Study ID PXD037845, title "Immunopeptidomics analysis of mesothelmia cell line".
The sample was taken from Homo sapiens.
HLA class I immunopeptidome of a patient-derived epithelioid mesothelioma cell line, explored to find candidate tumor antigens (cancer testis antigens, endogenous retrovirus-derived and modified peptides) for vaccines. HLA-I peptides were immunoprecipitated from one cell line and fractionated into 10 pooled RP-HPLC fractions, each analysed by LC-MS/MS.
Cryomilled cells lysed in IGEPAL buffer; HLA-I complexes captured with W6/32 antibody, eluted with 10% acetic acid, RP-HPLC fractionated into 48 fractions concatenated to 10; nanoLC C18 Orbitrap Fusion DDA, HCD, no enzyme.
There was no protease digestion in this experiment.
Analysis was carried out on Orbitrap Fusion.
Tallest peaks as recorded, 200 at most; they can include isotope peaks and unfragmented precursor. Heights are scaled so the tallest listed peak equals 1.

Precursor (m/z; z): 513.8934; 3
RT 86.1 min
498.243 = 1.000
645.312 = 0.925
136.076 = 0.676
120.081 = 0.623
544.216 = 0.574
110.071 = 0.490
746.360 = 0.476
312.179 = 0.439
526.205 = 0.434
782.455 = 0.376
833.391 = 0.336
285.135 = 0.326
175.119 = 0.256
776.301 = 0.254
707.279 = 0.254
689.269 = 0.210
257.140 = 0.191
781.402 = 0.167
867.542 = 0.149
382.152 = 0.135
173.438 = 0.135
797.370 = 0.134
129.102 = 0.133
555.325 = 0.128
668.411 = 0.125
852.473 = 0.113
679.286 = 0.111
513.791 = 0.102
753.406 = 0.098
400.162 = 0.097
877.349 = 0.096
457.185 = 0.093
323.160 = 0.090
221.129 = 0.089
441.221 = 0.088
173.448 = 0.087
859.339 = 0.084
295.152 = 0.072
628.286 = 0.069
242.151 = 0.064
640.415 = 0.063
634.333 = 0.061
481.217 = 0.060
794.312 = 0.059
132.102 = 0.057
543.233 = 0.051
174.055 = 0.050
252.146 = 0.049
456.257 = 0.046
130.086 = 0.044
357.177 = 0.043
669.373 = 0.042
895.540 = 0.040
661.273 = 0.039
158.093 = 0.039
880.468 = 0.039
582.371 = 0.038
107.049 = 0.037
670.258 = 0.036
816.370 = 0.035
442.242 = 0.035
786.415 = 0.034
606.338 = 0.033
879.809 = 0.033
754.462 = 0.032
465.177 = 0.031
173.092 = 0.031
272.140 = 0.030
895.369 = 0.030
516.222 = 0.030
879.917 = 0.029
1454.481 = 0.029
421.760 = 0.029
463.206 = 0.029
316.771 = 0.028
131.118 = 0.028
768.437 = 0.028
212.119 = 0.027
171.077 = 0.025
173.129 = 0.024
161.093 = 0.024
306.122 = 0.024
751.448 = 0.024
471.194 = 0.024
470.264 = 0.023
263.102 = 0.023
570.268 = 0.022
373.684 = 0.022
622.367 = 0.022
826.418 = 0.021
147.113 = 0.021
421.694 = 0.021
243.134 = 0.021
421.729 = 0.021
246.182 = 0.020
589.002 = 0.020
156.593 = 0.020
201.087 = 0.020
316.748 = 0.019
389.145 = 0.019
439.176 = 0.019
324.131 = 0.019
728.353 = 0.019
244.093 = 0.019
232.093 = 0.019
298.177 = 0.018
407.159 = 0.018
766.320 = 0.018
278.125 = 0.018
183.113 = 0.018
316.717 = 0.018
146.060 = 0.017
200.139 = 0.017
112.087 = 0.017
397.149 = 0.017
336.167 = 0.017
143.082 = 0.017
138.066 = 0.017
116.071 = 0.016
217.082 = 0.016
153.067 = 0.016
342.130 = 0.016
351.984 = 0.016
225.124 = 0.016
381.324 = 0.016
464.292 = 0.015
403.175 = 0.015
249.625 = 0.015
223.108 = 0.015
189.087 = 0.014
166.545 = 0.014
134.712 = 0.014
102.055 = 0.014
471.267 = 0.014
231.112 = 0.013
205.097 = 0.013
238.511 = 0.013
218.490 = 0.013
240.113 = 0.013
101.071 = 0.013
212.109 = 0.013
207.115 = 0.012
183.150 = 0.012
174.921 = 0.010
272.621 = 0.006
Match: HFDGSYSTFGEHR
Estimated confidence: 99%
Other candidates: -
Modified residues: none
Precursor mass error: +2.9 ppm
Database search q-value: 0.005
Source protein: Alpha-2-macroglobulin (A2M, Q7SIH1)
Position in protein: 1057-1069
Taxon: Bos taurus
Precursor neutral mass: 1538.658 Da
Residues whose order the peaks leave open: H1-F2
Ion assignments:
498.243  y4
645.312  y5
136.076  immonium Y
120.081  immonium F
544.216  b5
110.071  immonium H
746.360  y6
312.179  y2
526.205  b5-18
833.391  y7
285.135  b2
175.119  y1
776.301  b7-18
707.279  b6
689.269  b6-18
257.140  a2
382.152  b3-18
679.286  a6
400.162  b3
877.349  b8-18
457.185  b4
323.160  y5^2+
441.221  y3
295.152  y2-17
628.286  y5-17
481.217  y4-17
794.312  b7
158.093  y1-17
816.370  y7-17
516.222  a5
171.077  int(ST-18)
161.093  int(ST-28)
306.122  int(GEH-18)
263.102  int(FD)
373.684  y6^2+
156.593  y2^2+
439.176  b4-18
324.131  int(GEH)
728.353  y6-18
407.159  int(FDGS)
766.320  a7
112.087  immonium R-17
249.625  y4^2+
189.087  int(ST)
102.055  immonium E
205.097  int(FG)
212.109  y3-18^2+